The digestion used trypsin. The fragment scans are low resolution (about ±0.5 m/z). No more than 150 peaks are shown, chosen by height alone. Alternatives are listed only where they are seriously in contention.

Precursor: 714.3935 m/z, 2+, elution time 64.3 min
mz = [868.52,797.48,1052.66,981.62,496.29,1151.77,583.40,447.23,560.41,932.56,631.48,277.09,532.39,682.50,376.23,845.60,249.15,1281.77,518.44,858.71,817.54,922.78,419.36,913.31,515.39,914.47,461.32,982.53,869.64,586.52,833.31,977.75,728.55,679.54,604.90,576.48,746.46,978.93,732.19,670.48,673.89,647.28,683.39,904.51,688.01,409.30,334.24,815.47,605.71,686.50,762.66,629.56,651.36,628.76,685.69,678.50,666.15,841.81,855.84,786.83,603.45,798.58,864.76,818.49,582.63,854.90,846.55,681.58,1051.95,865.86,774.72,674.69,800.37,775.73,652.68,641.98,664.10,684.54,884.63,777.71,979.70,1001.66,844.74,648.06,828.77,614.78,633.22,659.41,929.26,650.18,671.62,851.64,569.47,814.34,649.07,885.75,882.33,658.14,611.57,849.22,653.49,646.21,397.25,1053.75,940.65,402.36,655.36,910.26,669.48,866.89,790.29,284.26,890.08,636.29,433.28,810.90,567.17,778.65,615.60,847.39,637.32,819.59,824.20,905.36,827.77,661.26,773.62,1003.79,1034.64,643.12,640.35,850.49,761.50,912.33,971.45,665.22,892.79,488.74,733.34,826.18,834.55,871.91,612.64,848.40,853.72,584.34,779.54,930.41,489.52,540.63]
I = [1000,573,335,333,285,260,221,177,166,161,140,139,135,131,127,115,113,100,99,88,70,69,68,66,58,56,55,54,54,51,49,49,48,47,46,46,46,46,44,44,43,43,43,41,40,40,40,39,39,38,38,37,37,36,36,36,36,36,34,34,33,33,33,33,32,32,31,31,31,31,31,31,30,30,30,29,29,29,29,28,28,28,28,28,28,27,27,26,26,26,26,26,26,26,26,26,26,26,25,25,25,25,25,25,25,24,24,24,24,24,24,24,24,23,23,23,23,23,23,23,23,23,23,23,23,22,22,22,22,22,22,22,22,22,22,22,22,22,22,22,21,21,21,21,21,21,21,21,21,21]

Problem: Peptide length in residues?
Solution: A total of 13 residues.

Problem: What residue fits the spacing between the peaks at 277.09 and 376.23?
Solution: A gap of 99.14 fits valine (V), residue mass 99.07.

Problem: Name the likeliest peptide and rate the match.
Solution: LYVAIADVSSYVK - very high, 99%

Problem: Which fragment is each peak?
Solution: 249.15 a2+, 277.09 b2+, 376.23 b3+, 409.30 y3+, 419.36 a4+, 447.23 b4+, 496.29 y4+, 532.39 a5+, 560.41 b5+, 583.40 y5+, 584.34 y5+ isotope, 631.48 b6+, 682.50 y6+, 683.39 y6+ isotope, 746.46 b7+, 797.48 y7+, 798.58 y7+ isotope, 845.60 b8+, 846.55 b8+ isotope, 850.49 y8-H2O+, 868.52 y8+, 869.64 y8+ isotope, 932.56 b9+, 981.62 y9+, 982.53 y9+ isotope, 1034.64 y10-H2O+, 1052.66 y10+, 1053.75 y10+ isotope, 1151.77 y11+, 1281.77 b12+